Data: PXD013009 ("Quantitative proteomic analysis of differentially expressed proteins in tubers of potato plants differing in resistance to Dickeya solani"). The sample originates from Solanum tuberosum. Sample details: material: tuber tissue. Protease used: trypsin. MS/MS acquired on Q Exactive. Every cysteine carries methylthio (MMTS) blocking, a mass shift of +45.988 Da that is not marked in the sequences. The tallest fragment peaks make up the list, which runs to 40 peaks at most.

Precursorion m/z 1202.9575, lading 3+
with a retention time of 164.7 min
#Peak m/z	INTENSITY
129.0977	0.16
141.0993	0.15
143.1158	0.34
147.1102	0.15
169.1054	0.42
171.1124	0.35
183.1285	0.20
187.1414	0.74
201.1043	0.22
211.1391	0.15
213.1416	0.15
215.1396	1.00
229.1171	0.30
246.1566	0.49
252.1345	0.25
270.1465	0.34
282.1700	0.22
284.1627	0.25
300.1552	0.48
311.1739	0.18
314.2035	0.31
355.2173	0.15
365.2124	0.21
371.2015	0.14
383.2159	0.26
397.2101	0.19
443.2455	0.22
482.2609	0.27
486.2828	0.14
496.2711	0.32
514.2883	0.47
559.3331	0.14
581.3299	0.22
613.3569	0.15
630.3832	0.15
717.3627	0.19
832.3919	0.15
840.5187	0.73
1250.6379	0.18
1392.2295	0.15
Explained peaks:
147.1102	y1 +K
630.3832	y6
840.5187	y8 +PI
215.1396	b2 +TL
314.2035	b3 +V
443.2455	b4 +E
514.2883	b5 +A
613.3569	b6 +V
496.2711	b5-H2O
187.1414	a2
300.1552	int. VEA
311.1739	int. NPV
482.2609	int. PIAAE
581.3299	int. PIAAEV
Peptide matches:
* TLVEAVADNCPDAFIHIISNPVNSTVPIAAEVLK (low)
Observed mass: 3605.851 Da